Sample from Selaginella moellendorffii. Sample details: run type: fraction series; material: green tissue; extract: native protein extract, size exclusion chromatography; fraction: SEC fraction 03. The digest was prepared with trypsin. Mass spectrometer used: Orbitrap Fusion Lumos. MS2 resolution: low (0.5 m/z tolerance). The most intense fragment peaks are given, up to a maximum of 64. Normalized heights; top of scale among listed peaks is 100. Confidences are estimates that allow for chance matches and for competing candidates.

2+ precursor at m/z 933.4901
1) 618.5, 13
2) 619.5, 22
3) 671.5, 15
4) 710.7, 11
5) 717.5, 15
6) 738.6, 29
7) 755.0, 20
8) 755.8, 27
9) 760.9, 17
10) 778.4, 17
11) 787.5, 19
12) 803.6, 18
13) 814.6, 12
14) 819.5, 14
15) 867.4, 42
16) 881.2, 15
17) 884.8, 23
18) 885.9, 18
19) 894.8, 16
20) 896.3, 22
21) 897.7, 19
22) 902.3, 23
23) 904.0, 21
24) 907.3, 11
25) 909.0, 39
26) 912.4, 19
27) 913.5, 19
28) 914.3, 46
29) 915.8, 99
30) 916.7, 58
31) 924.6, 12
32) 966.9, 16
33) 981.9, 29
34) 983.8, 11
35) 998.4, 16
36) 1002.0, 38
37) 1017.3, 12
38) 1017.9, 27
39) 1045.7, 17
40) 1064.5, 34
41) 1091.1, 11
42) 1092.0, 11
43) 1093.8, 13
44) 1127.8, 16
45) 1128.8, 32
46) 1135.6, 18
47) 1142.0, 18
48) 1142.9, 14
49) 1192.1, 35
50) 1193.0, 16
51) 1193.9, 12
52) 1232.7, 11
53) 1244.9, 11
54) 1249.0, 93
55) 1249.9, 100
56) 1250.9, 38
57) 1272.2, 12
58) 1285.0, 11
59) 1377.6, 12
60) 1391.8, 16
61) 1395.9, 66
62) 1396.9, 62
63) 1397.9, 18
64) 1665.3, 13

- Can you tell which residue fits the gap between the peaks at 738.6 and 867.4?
  They sit 128.8 apart, and that matches glutamate (E) (residue mass 129.0).

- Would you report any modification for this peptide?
  No reportable modification.

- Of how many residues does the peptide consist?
  The peptide has 16 residues.

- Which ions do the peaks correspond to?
  738.6 (y6), 867.4 (y7 +E), 1192.1 (y10 +PIN), 1249.0 (y11 +G), 1395.9 (y12 +F), 618.5 (b5), 1128.8 (b10), 924.6 (parent-18^2), 1193.0 (y10 iso1), 1396.9 (y12 iso1)

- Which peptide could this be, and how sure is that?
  {"VEEIFGPINEPFFSIK": 0.99}

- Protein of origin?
  H/ACA ribonucleoprotein complex subunit (SELMODRAFT_266974, D8R5G8), residues 86 to 101.

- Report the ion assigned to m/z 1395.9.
  The ion y12 accounts for m/z 1395.9: the last 12 residues (FGPINEPFFSIK), charge 1+.

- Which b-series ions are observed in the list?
  b5 and b10.

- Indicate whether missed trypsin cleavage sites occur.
  Count: 0.